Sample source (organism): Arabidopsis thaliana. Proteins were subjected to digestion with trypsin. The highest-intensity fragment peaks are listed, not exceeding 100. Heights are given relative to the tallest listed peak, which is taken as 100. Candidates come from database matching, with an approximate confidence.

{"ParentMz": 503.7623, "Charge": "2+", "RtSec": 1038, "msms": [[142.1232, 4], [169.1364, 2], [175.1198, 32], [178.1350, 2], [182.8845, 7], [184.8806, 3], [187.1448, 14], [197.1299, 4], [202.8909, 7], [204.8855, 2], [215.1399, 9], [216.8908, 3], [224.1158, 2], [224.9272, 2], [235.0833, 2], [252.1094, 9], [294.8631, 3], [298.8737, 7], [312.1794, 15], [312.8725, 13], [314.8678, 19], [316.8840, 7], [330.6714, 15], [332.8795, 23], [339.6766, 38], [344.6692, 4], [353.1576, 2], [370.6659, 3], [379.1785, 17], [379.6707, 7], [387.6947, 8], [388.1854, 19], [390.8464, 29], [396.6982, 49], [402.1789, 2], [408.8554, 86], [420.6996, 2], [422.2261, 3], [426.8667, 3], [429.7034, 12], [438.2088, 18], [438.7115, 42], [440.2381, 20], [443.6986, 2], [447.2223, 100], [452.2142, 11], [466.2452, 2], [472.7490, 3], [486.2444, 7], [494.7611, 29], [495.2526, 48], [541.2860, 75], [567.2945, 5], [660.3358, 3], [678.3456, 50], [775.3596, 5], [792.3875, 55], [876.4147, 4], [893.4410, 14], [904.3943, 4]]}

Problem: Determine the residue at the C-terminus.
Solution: R, arginine.

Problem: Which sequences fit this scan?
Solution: ITNHTQHR
Posterior probability: 99%
Other contenders: -

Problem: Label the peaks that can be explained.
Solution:
y1: 175.1198
a2: 187.1448
b2-H2O: 197.1299
b2: 215.1399
int NH-CO: 224.1158
int NH: 252.1094
y2: 312.1794
y5-H2O²⁺: 330.6714
y5²⁺: 339.6766
int TNH: 353.1576
y6-H2O²⁺: 387.6947
y6-NH3²⁺: 388.1854
y6²⁺: 396.6982
y3-H2O: 422.2261
y7-NH3²⁺: 438.7115
y3: 440.2381
y7²⁺: 447.2223
b4: 466.2452
p-H2O²⁺: 494.7611
p-NH3²⁺: 495.2526
y4: 541.2860
b5: 567.2945
y5-H2O: 660.3358
y5: 678.3456
y6-NH3: 775.3596
y6: 792.3875
y7-NH3: 876.4147
y7: 893.4410

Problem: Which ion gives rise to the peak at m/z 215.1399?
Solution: The identity of the m/z 215.1399 peak is b2: the first 2 residues (IT), charge 1+.

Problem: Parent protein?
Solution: Eukaryotic translation initiation factor isoform 4G-2 (EIF(ISO)4G2, O82233), residues 104 to 111 (not unique: other genes encoding it, 2).

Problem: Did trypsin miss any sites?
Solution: It has none.